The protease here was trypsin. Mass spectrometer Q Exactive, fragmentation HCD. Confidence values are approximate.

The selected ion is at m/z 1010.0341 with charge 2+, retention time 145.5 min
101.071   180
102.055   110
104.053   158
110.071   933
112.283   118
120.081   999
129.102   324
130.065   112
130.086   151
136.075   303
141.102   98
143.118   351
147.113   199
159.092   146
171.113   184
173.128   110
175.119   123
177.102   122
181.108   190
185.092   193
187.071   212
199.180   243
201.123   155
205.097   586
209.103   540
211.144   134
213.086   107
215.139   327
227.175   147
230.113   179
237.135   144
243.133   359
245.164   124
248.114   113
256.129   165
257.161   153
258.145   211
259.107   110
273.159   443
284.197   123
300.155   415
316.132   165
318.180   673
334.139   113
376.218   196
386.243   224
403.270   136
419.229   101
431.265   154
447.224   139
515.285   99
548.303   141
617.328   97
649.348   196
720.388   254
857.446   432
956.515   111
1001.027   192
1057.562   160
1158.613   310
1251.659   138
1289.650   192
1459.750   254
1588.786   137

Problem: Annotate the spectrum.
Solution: 147.113: y1 +K, 376.218: y3 +TQ, 548.303: y5 +TA, 649.348: y6 +T, 720.388: y7 +A, 857.446: y8 +H, 956.515: y9 +V, 1057.562: y10 +T, 1158.613: y11 +T, 1289.650: y12 +M, 1459.750: y14 +GL, 1588.786: y15 +E, 205.097: b2 +FG, 318.180: b3 +I, 431.265: b4 +I, 617.328: b6 +EG, 129.102: y1-H2O, 130.086: y1-NH3, 257.161: y2-H2O, 258.145: y2-NH3, 177.102: a2, 403.270: a4, 1001.027: p-H2O^2, 143.118: GI-CO internal, 171.113: GI internal, 173.128: TV-CO internal, 181.108: HA-CO internal, 187.071: EG internal, 199.180: II-CO internal, 201.123: TV internal, 209.103: HA internal, 215.139: IE-CO internal, 227.175: II internal, 230.113: TQ internal, 237.135: VH internal, 243.133: IE internal, 284.197: GII internal, 300.155: IEG internal, 447.224: LMTT internal, 101.071: Imm-Q, 102.055: Imm-E, 104.053: Imm-M, 110.071: Imm-H, 120.081: Imm-F

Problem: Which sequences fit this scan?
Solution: FGIIEGLMTTVHATTATQK
Match confidence: 99%

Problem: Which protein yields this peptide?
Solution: Glyceraldehyde-3-phosphate dehydrogenase (G3PD, P48812), residues 173 to 191; it is shared, with other genes numbering 2.

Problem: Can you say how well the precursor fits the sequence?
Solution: From the calculated m/z, 1010.0326, an error of +1.5 ppm follows.

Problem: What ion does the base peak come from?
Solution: m/z 120.081 corresponds to Imm-F, i.e. the immonium ion of phenylalanine.

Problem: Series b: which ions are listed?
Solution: b2, b3, b4 and b6.